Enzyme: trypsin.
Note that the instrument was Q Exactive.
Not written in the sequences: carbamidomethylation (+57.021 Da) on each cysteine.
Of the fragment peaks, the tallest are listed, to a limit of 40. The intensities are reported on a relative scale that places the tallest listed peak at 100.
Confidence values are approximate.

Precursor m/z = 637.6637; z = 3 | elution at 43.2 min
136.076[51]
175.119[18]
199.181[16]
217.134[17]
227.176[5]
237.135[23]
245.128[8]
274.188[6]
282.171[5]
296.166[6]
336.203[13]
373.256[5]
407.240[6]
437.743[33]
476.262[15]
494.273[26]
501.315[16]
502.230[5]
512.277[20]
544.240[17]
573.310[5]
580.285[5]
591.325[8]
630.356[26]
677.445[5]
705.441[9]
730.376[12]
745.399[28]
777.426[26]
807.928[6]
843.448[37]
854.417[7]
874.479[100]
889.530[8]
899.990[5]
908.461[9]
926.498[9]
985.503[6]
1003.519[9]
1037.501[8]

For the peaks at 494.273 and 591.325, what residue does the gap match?
The step is 97.052; proline (P) has residue mass 97.053 and matches it.

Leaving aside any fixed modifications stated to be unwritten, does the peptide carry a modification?
Negative.

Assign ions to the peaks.
175.119,y1
274.188,y2
373.256,y3
501.315,y4
630.356,y5
777.426,y6
874.479,y7
437.743,y7++
1003.519,y8
237.135,b2
336.203,b3
407.240,b4
494.273,b5
591.325,b6
296.166,b6++
745.399,b8
908.461,b9
1037.501,b10
985.503,y8-H2O
476.262,b5-H2O
573.310,b6-H2O
217.134,int(PF-CO)
245.128,int(PF)
502.230,int(PFEQ)
544.240,int(PPGYE)
136.076,Y immonium

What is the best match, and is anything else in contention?
VHVASPPGYEPFEQVVR (0.99)

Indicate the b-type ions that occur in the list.
b2, b3, b4, b5, b6, b8, b9 and b10.

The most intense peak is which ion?
The ion y7 accounts for m/z 874.479: the last 7 residues (PFEQVVR), charge 1+.

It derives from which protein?
Ornithine carbamoyltransferase (argF, Q0RFB0), residues 179 to 195.

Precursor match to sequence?
The error is +0.3 ppm, given a calculated m/z of 637.6635.